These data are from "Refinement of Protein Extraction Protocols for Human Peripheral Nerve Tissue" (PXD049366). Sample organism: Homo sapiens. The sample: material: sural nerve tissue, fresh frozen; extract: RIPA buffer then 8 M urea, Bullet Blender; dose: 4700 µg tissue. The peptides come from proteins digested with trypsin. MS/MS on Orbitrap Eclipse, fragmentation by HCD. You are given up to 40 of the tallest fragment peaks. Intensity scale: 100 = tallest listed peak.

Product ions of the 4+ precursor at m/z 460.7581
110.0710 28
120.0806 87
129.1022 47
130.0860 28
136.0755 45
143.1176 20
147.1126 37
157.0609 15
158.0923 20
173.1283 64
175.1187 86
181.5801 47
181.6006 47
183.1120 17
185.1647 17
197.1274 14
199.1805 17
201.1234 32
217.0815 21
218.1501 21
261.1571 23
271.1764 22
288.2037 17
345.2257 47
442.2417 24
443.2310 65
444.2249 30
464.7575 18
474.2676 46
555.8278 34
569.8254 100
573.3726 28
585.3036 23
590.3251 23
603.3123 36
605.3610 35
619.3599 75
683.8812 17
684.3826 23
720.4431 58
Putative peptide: RLEEMLRPLVEEGLR
ID confidence: firm
Molecular formula: C79H138N24O24S
Theoretical neutral mass: 1839.0037 Da
Precursor mass error: -0.2 ppm
Cleavages seen: 7 of 14
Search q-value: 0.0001
Taxon: Homo sapiens
Identified fragments: 158.0923 = y1-NH3, 175.1187 = y1, 271.1764 = y2-NH3, 288.2037 = y2, 345.2257 = y3, 464.7575 = b7++, 474.2676 = y4, 569.8254 = b9++, 585.3036 = y5-H2O, 603.3123 = y5, 619.3599 = b10++, 683.8812 = b11++, 684.3826 = b11++ isotope